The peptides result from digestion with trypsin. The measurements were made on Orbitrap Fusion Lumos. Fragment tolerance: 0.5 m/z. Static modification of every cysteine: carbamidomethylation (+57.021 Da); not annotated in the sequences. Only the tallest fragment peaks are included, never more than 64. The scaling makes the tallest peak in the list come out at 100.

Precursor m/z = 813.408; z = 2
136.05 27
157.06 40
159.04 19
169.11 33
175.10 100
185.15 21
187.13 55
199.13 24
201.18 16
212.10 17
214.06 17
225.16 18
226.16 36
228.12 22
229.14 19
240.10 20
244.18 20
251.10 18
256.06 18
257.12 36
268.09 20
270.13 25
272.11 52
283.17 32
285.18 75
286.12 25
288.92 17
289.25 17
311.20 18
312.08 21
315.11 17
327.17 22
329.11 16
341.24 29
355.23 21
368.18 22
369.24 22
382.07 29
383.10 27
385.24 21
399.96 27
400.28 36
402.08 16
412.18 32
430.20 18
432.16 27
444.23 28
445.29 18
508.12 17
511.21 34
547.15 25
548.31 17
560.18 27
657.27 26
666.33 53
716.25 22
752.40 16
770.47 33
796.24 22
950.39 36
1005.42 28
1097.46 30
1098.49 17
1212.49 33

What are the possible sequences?
EGVKDFHFYTLNR, probability 0.99

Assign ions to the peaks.
imm(Y) at 136.05 | y1-H2O at 157.06 | a2 at 159.04 | b2-H2O at 169.11 | y1 at 175.10 | b2 at 187.13 | b3-H2O at 268.09 | y2-NH3 at 272.11 | b3 at 286.12 | y2 at 289.25 | y3 at 402.08 | b5-H2O at 511.21 | y5 at 666.33 | y7 at 950.39 | y8 at 1097.46 | y8 iso1 at 1098.49 | y9 at 1212.49

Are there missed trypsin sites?
The number of missed sites is 1: after K4.

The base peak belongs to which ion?
m/z: 175.10 | Ion: y1 | Description: the last residue (R), charge 1+